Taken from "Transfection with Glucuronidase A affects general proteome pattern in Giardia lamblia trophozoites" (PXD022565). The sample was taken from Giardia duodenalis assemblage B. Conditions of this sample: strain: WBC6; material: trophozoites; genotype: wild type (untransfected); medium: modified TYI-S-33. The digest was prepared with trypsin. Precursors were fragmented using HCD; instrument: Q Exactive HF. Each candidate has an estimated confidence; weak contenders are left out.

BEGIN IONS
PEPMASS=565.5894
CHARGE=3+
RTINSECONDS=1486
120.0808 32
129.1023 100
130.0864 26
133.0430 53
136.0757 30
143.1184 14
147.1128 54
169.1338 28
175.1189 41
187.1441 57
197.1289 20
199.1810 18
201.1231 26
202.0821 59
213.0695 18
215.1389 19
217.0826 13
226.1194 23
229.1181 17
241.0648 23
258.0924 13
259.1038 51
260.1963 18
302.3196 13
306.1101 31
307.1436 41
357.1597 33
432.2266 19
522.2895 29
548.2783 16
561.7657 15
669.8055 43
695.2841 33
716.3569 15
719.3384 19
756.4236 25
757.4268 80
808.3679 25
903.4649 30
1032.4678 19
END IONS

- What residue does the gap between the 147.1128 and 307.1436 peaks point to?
  The spacing comes out at 160.0308. That corresponds to cysteine (C) with carbamidomethylation, residue mass 160.0306.

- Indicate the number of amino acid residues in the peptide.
  It has 14 residues.

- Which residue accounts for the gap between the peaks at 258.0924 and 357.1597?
  The difference is 99.0673, which corresponds to valine (V), residue mass 99.0684.

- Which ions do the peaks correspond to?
  147.1128 -> y1, 307.1436 -> y2, 695.2841 -> y5, 808.3679 -> y6, 561.7657 -> y9(2+), 669.8055 -> y11(2+), 719.3384 -> y12(2+), 258.0924 -> b2, 357.1597 -> b3, 129.1023 -> y1-H2O, 130.0864 -> y1-NH3, 133.0430 -> a1

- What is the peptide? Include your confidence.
  C[+57.0215]PVTDADKLC[+57.0215]EVC[+57.0215]K [very high, 99%]

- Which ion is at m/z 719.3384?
  The peak at m/z 719.3384 is assigned to y12(2+), which represents the last 12 residues (VTDADKLCEVCK), charge 2+.

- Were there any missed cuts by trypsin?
  Yes: after K8 (1 in all).